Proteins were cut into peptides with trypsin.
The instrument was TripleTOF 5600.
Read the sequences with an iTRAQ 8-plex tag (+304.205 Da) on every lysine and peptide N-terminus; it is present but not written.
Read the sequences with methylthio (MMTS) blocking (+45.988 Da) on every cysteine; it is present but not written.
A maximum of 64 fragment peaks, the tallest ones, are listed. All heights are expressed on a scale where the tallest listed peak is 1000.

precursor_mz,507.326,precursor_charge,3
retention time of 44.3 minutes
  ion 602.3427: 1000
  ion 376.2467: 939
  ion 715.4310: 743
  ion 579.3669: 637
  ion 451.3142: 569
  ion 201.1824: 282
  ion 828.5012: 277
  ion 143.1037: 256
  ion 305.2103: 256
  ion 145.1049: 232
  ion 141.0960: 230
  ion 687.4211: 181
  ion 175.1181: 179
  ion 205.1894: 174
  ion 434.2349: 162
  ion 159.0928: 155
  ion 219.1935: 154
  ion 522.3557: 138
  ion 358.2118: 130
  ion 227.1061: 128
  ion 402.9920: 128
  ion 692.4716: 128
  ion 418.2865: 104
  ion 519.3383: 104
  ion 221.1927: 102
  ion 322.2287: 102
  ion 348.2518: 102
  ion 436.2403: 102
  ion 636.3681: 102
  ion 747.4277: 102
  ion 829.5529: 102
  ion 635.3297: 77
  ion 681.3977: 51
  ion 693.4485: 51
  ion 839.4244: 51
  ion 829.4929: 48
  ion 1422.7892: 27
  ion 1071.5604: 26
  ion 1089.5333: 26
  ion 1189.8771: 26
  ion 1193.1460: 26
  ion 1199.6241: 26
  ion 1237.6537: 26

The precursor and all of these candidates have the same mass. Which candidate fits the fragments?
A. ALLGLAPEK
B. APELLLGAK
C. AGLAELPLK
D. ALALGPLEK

B = APELLLGAK. Matched ions (b and y): 2 for A, 8 for B, 2 for C and 3 for D.

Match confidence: 0.99
Marked peaks:
ion	m/z
b3	602.3427
b1	376.2467
b4	715.4310
y3	579.3669
y1	451.3142
b5	828.5012
cleaved tag	305.2103
y2	522.3557
y4	692.4716
a1	348.2518